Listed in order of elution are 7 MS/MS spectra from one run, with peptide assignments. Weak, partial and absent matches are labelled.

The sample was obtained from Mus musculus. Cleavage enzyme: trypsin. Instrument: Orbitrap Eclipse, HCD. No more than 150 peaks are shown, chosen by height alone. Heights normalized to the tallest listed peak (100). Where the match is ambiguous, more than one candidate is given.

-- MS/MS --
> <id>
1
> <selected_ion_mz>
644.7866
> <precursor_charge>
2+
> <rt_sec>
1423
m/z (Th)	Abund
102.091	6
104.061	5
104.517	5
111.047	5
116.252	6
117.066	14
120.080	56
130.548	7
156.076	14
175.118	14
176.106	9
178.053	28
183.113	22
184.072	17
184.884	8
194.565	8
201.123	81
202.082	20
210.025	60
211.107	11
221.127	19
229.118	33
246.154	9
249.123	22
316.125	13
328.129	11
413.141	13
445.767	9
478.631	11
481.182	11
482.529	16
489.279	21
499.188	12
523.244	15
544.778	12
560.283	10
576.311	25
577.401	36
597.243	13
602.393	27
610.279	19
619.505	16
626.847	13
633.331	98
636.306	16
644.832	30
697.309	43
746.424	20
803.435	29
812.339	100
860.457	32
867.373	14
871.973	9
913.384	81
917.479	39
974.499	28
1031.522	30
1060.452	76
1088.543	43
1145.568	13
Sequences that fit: {"EVFTS[Formyl]SSSSSSR": "90%"}
Elemental formula: C51H81N15O24
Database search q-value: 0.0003
Protein: Keratin, type I cytoskeletal 16 (KRT16, P08779)
Species: Homo sapiens
Measured neutral mass: 1287.559 Da
Fragment ions: 812.339 (y8), 201.123 (a2), 913.384 (y9), 1060.452 (y10), 120.080 (imm(F)), 697.309 (y7), 229.118 (b2), 610.279 (y6), 523.244 (y5), 175.118 (y1), 211.107 (b2-H2O)

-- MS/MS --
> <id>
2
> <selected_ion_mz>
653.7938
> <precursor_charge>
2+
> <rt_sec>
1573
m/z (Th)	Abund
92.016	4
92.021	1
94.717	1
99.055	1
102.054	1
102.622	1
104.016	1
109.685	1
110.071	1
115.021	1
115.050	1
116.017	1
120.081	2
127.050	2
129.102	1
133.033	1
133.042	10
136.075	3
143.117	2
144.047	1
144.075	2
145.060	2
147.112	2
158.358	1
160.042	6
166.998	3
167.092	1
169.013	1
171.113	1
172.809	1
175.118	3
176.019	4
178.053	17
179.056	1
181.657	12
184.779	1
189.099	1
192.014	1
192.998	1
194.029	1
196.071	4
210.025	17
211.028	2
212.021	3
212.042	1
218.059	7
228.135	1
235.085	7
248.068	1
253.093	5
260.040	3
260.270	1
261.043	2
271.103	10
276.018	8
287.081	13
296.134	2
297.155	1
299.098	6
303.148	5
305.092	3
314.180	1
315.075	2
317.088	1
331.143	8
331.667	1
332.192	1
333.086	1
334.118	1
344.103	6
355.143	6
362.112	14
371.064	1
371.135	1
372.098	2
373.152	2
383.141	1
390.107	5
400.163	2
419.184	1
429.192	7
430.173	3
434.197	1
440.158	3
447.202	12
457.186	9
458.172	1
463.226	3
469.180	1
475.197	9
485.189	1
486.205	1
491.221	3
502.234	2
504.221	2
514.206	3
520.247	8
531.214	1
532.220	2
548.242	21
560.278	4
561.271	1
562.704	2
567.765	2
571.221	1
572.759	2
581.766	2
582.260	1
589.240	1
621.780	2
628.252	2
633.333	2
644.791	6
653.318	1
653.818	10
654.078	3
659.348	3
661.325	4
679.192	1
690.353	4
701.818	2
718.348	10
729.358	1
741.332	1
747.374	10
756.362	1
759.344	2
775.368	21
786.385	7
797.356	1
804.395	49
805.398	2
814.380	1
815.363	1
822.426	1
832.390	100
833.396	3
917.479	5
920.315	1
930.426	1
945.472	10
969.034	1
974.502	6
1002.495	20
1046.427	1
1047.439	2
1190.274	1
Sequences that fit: {"GSC[Carbamidomethyl]GIGGGIGGGS[Formyl]SR": "45%", "GSC[Carbamidomethyl]GIGGGIGGGSS[Formyl]R": "45%"}
Localization is not certain.
Measured neutral mass: 1305.573 Da
Fragment ions (best match): 832.390 (y10), 775.368 (y9), 548.242 (y6), 1002.495 (y12), 362.112 (b4), 287.081 (b3-H2O), 447.202 (a5), 945.472 (y11), 133.042 (imm(C(cam))), 718.348 (y8), 457.186 (b5-H2O), 475.197 (b5), 331.143 (int. C[Carbamidomethyl]GI), 218.059 (int. C[Carbamidomethyl]G), 644.791 (p-H2O^2+), 344.103 (b4-H2O), 661.325 (y7), 833.396 (y10 M+1), 305.092 (b3), 514.206 (b6-H2O), 491.221 (y5), 175.118 (y1), 628.252 (b8-H2O), 572.759 (y13-H2O^2+), 581.766 (y13^2+), 145.060 (b2), 532.220 (b6), 504.221 (a6), 127.050 (b2-H2O), 759.344 (b9), 143.117 (int. GI-CO), 434.197 (y4), 115.050 (int. GG), 334.118 (a4), 814.380 (y10-H2O), 248.068 (int. SC[Carbamidomethyl]), 815.363 (y10-NH3), 589.240 (b7), 171.113 (int. GI), 531.214 (y6-NH3), 741.332 (b9-H2O), 228.135 (int. GIG)

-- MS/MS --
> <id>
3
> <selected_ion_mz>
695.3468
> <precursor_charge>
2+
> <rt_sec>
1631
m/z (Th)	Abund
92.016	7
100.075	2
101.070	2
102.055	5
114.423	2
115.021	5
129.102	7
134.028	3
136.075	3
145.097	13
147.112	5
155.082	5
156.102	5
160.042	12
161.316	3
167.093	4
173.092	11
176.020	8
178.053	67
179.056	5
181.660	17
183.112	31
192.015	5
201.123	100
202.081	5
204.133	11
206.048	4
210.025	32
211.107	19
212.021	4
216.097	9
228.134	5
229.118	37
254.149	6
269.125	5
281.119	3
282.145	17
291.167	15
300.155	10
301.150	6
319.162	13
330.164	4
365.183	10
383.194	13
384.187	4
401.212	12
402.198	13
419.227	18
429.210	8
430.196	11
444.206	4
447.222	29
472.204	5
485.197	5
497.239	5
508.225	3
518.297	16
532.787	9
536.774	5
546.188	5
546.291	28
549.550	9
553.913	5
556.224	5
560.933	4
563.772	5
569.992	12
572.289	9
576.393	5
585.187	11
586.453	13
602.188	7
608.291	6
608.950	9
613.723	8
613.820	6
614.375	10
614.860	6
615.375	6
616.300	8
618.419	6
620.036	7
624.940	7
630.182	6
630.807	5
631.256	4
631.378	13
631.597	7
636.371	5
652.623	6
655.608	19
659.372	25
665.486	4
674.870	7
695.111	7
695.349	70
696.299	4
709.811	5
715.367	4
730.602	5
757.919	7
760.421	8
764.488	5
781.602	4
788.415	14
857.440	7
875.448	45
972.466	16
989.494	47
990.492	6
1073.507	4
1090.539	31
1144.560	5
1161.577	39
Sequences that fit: {"EVATNSELVQS[Formyl]GK": "85%"}
Elemental formula: C57H96N16O24
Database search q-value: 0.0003
Measured neutral mass: 1388.679 Da
Fragment ions: 201.123 (a2), 695.349 (p^2+), 989.494 (y9), 875.448 (y8), 1161.577 (y11), 229.118 (b2), 1090.539 (y10), 447.222 (y4), 546.291 (y5), 659.372 (y6), 211.107 (b2-H2O), 282.145 (b3-H2O), 972.466 (y9-NH3), 788.415 (y7), 319.162 (y3), 145.097 (int. AT-CO), 383.194 (b4-H2O), 430.196 (y4-NH3), 173.092 (int. AT), 204.133 (y2), 300.155 (b3), 572.289 (y11-H2O^2+), 216.097 (int. TN), 429.210 (y4-H2O), 129.102 (y1-H2O), 857.440 (y8-H2O), 990.492 (y9 M+1), 301.150 (y3-H2O), 1144.560 (y11-NH3), 102.055 (a1), 155.082 (int. AT-H2O), 497.239 (b5-H2O), 147.112 (y1), 202.081 (int. NS), 228.134 (int. VQ), 536.774 (y10-H2O^2+), 444.206 (int. NSEL), 330.164 (int. SEL), 1073.507 (y10-NH3), 101.070 (imm(Q))

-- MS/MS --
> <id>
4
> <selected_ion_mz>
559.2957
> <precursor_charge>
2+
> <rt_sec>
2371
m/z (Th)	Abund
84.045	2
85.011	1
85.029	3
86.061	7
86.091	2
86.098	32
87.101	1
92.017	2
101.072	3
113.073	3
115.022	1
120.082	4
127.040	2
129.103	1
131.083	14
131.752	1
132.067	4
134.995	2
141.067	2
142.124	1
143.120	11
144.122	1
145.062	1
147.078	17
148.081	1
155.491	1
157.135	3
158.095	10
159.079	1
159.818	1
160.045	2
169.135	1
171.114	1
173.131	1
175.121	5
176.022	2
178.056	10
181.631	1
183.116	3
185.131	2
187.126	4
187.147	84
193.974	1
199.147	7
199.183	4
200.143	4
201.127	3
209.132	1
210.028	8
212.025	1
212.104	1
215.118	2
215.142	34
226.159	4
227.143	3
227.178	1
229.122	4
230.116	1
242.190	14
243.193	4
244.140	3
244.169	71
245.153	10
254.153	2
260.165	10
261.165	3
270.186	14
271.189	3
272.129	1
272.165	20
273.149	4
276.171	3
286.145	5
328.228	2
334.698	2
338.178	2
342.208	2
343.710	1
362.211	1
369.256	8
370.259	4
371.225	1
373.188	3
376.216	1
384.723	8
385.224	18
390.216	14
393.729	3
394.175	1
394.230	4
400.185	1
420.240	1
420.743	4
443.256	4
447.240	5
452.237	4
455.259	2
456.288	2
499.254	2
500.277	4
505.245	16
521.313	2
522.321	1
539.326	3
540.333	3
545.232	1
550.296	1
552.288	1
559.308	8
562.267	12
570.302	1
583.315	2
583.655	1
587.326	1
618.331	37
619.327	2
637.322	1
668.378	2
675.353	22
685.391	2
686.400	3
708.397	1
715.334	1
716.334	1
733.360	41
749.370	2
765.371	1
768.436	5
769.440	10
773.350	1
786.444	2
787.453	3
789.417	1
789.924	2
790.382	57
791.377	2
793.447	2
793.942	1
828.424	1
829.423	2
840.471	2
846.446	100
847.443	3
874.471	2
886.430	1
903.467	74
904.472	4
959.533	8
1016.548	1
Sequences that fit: {"TLLDID[Carbamidomethyl]NTR": "45%", "[Carbamidomethyl]-TLLDIDNTR": "15%", "TLLD[Carbamidomethyl]IDNTR": "10%"}
Localization is not certain.
Measured neutral mass: 1116.577 Da
Fragment ions (best match): 187.147 (a2), 903.467 (y7), 790.382 (y6), 215.142 (b2), 86.098 (imm(L/I)), 675.353 (y5), 390.216 (y3), 562.267 (y4), 158.095 (y1-NH3), 559.308 (p^2+), 175.121 (y1), 452.237 (y7^2+), 904.472 (y7 M+1), 443.256 (b4), 276.171 (y2), 373.188 (y3-NH3), 328.228 (b3), 342.208 (int. LLD), 338.178 (y5^2+), 550.296 (p-H2O^2+), 1016.548 (y8), 773.350 (y6-NH3), 87.101 (imm(L/I) M+1)

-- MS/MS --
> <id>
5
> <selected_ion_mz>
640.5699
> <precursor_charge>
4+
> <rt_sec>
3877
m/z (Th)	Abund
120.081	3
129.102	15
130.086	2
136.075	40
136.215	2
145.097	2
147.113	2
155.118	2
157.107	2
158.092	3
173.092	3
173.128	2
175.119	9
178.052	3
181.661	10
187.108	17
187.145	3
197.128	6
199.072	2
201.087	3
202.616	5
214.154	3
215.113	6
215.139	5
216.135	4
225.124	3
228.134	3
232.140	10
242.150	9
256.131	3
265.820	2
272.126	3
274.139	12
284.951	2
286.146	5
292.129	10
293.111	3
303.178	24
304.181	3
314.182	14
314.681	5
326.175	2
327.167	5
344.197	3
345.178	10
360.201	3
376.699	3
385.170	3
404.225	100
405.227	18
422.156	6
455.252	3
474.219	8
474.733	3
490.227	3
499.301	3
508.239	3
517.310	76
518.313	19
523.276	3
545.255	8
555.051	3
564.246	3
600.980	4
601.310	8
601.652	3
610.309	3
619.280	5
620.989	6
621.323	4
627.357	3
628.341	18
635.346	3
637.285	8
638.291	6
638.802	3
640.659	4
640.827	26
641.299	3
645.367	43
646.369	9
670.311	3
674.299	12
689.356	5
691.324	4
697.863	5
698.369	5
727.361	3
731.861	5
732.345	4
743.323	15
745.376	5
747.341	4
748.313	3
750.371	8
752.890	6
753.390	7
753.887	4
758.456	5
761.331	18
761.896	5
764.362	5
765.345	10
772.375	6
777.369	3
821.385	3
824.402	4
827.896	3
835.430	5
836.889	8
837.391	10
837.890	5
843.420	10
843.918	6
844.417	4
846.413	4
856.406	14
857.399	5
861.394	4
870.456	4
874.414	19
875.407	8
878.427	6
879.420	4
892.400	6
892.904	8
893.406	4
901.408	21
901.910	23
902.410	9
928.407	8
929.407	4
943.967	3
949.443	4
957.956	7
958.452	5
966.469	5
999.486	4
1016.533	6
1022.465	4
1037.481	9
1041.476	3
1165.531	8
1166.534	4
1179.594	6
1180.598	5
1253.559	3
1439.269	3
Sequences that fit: {"SK[Carboxymethyl]AEAESLYQSKYEELQITAGR": "70%"}
Measured neutral mass: 2558.250 Da
Fragment ions: 404.225 (y4), 517.310 (y5), 645.367 (y6), 136.075 (imm(Y)), 303.178 (y3), 901.910 (b15^2+ M+1), 901.408 (b15^2+), 874.414 (b8), 518.313 (y5 M+1), 761.331 (b7), 628.341 (y6-NH3), 405.227 (y4 M+1), 743.323 (b7-H2O), 314.182 (y6-H2O^2+), 856.406 (b8-H2O), 674.299 (b6), 274.139 (b2), 843.420 (y14^2+), 837.391 (b14^2+ M+1), 232.140 (y2), 292.129 (int. YQ), 345.178 (b3), 646.369 (y6 M+1), 902.410 (b15^2+ M+2), 242.150 (int. LQ), 175.119 (y1), 1037.481 (b9), 545.255 (b5), 474.219 (b4), 1165.531 (b10), 836.889 (b14^2+), 892.904 (b15-NH3^2+), 753.390 (y13-NH3^2+), 957.956 (b16^2+), 843.918 (y14^2+ M+1), 422.156 (int. YEE), 215.113 (y2-NH3), 197.128 (int. IT-H2O), 1016.533 (y9), 1179.594 (y10), 892.400 (b15-H2O^2+), 752.890 (y13-H2O^2+), 697.863 (y12^2+), 314.681 (y6-H2O^2+ M+1), 958.452 (b16^2+ M+1), 327.167 (b3-H2O), 202.616 (y4^2+), 837.890 (b14^2+ M+2), 689.356 (y12-NH3^2+), 215.139 (int. IT), 758.456 (y7), 761.896 (y13^2+), 1180.598 (y10 M+1), 698.369 (y12^2+ M+1), 216.135 (int. SK), 753.887 (y13-NH3^2+ M+1), 999.486 (y17-NH3^2+), 1166.534 (b10 M+1), 893.406 (b15-NH3^2+ M+1), 949.443 (b16-NH3^2+), 844.417 (y14^2+ M+2), 627.357 (y6-H2O), 214.154 (int. LQ-CO), 201.087 (int. AE), 173.092 (b3^2+), 304.181 (y3 M+1), 187.145 (int. IT-CO), 293.111 (int. YE), 158.092 (y1-NH3), 499.301 (y5-H2O), 256.131 (b2-H2O), 508.239 (int. SKYE), 272.126 (int. AEA), 157.107 (y1-H2O)

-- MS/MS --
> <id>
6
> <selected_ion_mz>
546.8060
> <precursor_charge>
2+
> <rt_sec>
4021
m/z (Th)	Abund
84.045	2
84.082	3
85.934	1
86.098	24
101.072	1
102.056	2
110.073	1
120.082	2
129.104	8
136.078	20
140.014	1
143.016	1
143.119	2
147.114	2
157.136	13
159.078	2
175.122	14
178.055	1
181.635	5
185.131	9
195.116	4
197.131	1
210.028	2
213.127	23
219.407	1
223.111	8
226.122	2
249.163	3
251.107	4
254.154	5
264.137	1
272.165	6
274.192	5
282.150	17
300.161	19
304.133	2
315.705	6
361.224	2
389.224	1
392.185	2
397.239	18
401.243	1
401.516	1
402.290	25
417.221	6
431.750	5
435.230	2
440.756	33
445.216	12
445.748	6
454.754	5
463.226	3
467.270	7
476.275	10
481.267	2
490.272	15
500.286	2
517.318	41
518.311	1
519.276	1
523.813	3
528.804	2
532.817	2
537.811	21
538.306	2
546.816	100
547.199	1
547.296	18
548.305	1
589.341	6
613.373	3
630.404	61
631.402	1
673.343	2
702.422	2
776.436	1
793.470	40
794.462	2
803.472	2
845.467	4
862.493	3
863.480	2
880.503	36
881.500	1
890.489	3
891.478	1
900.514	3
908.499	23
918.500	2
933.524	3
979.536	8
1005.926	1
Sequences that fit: {"[Formyl]-LASYLDKVR": "50%", "LAS[Formyl]YLDKVR": "30%"}
Localization is not certain.
Measured neutral mass: 1091.597 Da
Fragment ions (best match): 546.816 (p^2+), 630.404 (y5), 517.318 (y4), 793.470 (y6), 880.503 (y7), 440.756 (y7^2+), 402.290 (y3), 86.098 (imm(L/I)), 213.127 (b2), 537.811 (p-H2O^2+), 136.078 (imm(Y)), 300.161 (b3), 397.239 (y6^2+), 282.150 (b3-H2O), 175.122 (y1), 445.216 (b4-H2O), 476.275 (y8^2+), 185.131 (a2), 223.111 (int. SY-CO), 467.270 (y8-H2O^2+), 315.705 (y5^2+), 272.165 (a3), 274.192 (y2), 431.750 (y7-H2O^2+), 251.107 (int. SY), 195.116 (b2-H2O), 463.226 (b4), 862.493 (y7-H2O), 84.082 (imm(K-NH3)), 613.373 (y5-NH3), 933.524 (y8-H2O), 435.230 (a4), 500.286 (y4-NH3), 918.500 (b8), 863.480 (y7-NH3), 159.078 (int. AS), 776.436 (y6-NH3), 881.500 (y7 M+1), 631.402 (y5 M+1)

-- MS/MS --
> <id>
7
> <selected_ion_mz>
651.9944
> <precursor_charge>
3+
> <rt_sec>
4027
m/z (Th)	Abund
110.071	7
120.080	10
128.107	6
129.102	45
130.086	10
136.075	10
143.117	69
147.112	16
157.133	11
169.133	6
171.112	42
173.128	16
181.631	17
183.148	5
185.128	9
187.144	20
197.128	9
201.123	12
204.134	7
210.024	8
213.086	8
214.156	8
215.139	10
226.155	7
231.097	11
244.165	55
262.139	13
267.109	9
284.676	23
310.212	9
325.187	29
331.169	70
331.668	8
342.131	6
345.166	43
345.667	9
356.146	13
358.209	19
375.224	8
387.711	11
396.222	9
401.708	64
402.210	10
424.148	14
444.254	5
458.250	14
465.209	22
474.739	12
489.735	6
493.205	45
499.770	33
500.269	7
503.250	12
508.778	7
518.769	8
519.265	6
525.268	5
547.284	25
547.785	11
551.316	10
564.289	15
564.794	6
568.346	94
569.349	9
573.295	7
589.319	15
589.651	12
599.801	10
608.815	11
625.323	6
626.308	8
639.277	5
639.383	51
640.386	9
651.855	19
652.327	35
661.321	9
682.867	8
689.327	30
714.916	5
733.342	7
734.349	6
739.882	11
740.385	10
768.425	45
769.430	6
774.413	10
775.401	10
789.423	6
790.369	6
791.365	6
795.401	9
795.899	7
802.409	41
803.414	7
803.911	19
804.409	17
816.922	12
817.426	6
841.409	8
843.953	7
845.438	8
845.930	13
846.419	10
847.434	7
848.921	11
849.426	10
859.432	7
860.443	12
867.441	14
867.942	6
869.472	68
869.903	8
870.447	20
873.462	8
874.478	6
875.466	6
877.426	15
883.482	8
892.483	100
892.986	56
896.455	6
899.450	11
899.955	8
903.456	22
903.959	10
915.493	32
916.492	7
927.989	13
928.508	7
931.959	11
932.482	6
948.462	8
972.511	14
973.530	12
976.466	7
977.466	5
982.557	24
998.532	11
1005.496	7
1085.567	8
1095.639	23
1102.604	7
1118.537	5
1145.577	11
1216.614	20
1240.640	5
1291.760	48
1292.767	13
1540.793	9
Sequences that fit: {"VTM[Oxidation]QNLND[Carbamidomethyl]RLASYLDK": "35%"}
Measured neutral mass: 1952.961 Da
Fragment ions: 129.102 (y1-H2O), 803.911 (y13^2+), 804.409 (y13^2+ M+1), 173.128 (a2), 147.112 (y1), 877.426 (y14^2+), 262.139 (y2), 201.123 (b2), 739.882 (y12^2+), 740.385 (y12^2+ M+1), 136.075 (imm(Y)), 130.086 (y1-NH3), 396.222 (y7-H2O^2+), 795.401 (y13-NH3^2+), 375.224 (y3), 682.867 (y11^2+), 795.899 (y13-NH3^2+ M+1), 625.323 (y5)